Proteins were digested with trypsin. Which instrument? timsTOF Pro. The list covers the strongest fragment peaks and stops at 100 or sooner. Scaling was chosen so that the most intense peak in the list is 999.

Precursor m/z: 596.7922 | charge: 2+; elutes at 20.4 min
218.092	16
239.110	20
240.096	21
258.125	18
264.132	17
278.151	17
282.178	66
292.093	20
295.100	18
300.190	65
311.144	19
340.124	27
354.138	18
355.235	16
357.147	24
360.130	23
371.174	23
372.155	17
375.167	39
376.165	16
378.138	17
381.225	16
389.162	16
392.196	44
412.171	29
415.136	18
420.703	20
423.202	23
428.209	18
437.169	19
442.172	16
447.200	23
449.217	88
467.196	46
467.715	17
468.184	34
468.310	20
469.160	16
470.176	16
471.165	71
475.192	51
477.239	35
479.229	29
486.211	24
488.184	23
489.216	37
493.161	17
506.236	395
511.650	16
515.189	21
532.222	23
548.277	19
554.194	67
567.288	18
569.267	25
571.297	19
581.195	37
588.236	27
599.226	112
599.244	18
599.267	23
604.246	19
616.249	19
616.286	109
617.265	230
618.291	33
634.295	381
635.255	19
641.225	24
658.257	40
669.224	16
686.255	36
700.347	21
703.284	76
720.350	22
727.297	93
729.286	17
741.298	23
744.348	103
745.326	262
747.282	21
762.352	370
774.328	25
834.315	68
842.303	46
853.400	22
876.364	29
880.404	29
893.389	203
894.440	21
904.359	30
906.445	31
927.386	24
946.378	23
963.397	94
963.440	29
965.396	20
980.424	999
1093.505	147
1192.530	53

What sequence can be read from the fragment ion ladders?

With a charge of 2+, the precursor at m/z 596.7922 amounts to 1191.570 Da as a neutral molecule.

y series, reading in from the C-terminus, initial value water plus a proton (19.018):
y2 278.151: +259.133 = perhaps K + M (order unknown)
y3 392.196: +114.045 = N
y4 449.217: +57.021 = G
y5 506.236: +57.019 = G
y6 634.295: +128.059 = Q
y7 762.352: +128.057 = Q
y8 893.389: +131.037 = M
y9 980.424: +87.035 = S
y10 1093.505: +113.081 = L/I
From the final y ion to the whole peptide (MH+): 99.07 = V

These singly charged ions give only part of the sequence: VLSMQQGGN[259.133]. L is written for L/I.

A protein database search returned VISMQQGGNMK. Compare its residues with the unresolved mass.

The gap of 259.133 is MK, calculated 259.135.
Calculated mass 1191.574 Da; observed 1191.570 Da.

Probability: 99%
Assigned peaks:
- 278.151: y2
- 392.196: y3
- 449.217: y4
- 506.236: y5
- 634.295: y6
- 762.352: y7
- 893.389: y8
- 447.200: y8^2+
- 980.424: y9
- 1093.505: y10
- 300.190: b3
- 375.167: y3-NH3
- 617.265: y6-NH3
- 745.326: y7-NH3
- 876.364: y8-NH3
- 963.397: y9-NH3
- 282.178: b3-H2O
- 357.147: internal-QGGN
- 360.130: internal-GGNM
- 475.192: internal-SMQQ